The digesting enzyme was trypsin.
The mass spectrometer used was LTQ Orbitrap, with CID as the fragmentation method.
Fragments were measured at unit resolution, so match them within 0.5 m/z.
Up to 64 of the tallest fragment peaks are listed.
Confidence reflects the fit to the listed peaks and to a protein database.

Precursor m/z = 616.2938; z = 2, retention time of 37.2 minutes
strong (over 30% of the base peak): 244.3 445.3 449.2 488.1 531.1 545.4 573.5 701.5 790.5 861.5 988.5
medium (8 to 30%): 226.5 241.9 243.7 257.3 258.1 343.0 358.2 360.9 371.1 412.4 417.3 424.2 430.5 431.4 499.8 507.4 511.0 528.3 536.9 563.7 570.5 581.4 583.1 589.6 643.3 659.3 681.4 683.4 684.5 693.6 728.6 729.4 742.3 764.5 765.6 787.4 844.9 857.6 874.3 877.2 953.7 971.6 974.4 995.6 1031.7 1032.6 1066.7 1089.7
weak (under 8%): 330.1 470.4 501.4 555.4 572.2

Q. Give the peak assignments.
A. y2 (244.3); b3 (258.1); y3 (358.2); b4 (371.1); y7(2+) (431.4); y4 (445.3); y8(2+) (488.1); b5 (531.1); y9(2+) (545.4); y5-H2O (555.4); y5 (573.5); b6 (659.3); y6-H2O (683.4); y6 (701.5); b7 (787.4); y7 (861.5); b8 (874.3); y8 (974.4); b9 (988.5); y9 (1089.7)

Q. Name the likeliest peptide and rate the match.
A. {"AADLC(+57.02)QQSNPK": "near certain, 99%"}

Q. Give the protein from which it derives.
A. Metabotropic glycine receptor (GPR158, E1BBQ2), residues 1055 to 1065.

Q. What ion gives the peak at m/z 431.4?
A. m/z 431.4 is assigned as y7(2+), that is, the last 7 residues (CQQSNPK), charge 2+.

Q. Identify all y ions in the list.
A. y2, y3, y4, y5, y6, y7, y8 and y9.

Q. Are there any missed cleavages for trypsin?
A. No missed sites.